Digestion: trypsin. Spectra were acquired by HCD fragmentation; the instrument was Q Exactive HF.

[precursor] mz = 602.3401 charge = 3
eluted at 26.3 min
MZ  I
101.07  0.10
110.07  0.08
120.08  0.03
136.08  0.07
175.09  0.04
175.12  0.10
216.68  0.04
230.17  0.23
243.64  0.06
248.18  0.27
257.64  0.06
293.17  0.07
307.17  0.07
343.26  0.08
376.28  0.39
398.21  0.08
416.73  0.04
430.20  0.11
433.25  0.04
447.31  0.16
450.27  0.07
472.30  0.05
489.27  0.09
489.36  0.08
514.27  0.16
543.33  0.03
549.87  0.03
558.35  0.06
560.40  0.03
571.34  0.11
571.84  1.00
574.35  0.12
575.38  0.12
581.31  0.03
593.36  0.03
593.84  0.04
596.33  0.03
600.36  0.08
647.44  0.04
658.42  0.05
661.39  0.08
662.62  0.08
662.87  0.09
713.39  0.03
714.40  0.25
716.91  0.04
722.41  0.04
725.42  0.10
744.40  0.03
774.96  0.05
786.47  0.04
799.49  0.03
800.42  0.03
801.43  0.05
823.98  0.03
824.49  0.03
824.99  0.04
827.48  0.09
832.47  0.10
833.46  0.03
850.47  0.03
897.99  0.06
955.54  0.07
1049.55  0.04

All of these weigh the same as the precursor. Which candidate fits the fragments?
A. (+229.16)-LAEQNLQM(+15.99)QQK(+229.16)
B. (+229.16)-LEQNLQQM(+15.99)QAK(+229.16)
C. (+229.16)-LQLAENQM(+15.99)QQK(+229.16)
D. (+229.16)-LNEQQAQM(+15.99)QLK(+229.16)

B

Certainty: 99%
Assignments: 101.07: Q immonium, 230.17: cleaved tag, 343.26: b1, 376.28: y1, 447.31: y2, 472.30: b2, 558.35: y3-NH3, 575.38: y3, 596.33: precursor-H2O+++, 600.36: b3, 714.40: b4, 722.41: y4, 786.47: y5-CH4SO, 799.49: a5, 827.48: b5, 850.47: y5, 955.54: b6